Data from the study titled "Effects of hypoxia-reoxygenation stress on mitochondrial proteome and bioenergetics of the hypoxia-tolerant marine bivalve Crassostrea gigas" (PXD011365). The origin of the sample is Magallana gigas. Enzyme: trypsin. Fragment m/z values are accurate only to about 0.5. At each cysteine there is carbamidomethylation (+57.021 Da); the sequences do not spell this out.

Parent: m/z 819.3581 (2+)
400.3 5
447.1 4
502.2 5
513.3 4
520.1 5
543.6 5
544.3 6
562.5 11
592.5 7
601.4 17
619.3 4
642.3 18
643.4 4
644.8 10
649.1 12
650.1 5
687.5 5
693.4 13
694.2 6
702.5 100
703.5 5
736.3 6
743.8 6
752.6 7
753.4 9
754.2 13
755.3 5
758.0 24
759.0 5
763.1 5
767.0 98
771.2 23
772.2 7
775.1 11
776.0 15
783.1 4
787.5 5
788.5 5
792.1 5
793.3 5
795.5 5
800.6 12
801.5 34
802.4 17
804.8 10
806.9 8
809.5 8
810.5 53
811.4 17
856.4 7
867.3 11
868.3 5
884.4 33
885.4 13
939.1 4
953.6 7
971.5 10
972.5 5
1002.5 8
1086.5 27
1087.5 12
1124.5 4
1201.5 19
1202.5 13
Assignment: KRDIEELSDDSDES (prob. 0.99)
Theoretical neutral mass: 1636.7064 Da; Explained intensity: 63%; Bonds covered: 11 of 13; Order not shown by the fragments: K1-D3
Fragment matches:
400.3 5 b3
447.1 4 unassigned
502.2 5 unassigned
513.3 4 b4
520.1 5 unassigned
543.6 5 unassigned
544.3 6 unassigned
562.5 11 unassigned
592.5 7 unassigned
601.4 17 b10^2+
619.3 4 unassigned
642.3 18 b5
643.4 4 b5 M+1
644.8 10 b11^2+
649.1 12 y6-H2O
650.1 5 unassigned
687.5 5 unassigned
693.4 13 unassigned
694.2 6 unassigned
702.5 100 b12^2+
703.5 5 unassigned
736.3 6 y7-H2O
743.8 6 unassigned
752.6 7 unassigned
753.4 9 b6-H2O
754.2 13 y7
755.3 5 unassigned
758.0 24 unassigned
759.0 5 unassigned
763.1 5 unassigned
767.0 98 b13^2+
771.2 23 b6
772.2 7 b6 M+1
775.1 11 unassigned
776.0 15 unassigned
783.1 4 unassigned
787.5 5 unassigned
788.5 5 unassigned
792.1 5 unassigned
793.3 5 unassigned
795.5 5 unassigned
800.6 12 unassigned
801.5 34 unassigned
802.4 17 unassigned
804.8 10 unassigned
806.9 8 unassigned
809.5 8 unassigned
810.5 53 p-H2O^2+
811.4 17 unassigned
856.4 7 a7
867.3 11 y8
868.3 5 y8 M+1
884.4 33 b7
885.4 13 b7 M+1
939.1 4 unassigned
953.6 7 b8-H2O
971.5 10 b8
972.5 5 b8 M+1
1002.5 8 unassigned
1086.5 27 b9
1087.5 12 b9 M+1
1124.5 4 unassigned
1201.5 19 b10
1202.5 13 b10 M+1